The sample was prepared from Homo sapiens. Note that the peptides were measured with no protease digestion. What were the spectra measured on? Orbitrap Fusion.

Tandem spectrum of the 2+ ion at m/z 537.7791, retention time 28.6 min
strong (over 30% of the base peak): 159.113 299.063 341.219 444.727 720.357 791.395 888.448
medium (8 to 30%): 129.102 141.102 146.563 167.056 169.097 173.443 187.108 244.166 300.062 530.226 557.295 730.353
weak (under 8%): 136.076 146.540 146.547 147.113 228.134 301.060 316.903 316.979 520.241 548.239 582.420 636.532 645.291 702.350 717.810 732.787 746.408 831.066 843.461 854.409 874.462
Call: SVPAYSEPPK, probability 99%
Mods: none
Chemical formula: C49H75N11O16
Theoretical neutral mass: 1073.5393 Da
Order not fixed by the main ion series: S1-V2, S6-E7
Annotation: 341.22 -> y3; 720.36 -> y6; 791.40 -> y7; 159.11 -> a2; 888.45 -> y8; 444.73 -> y8^2+; 169.10 -> b2-H2O; 244.17 -> y2; 129.10 -> y1-H2O; 557.30 -> y5; 187.11 -> b2; 147.11 -> y1; 645.29 -> internal PAYSEP; 548.24 -> internal PAYSE; 702.35 -> y6-H2O; 136.08 -> Y immonium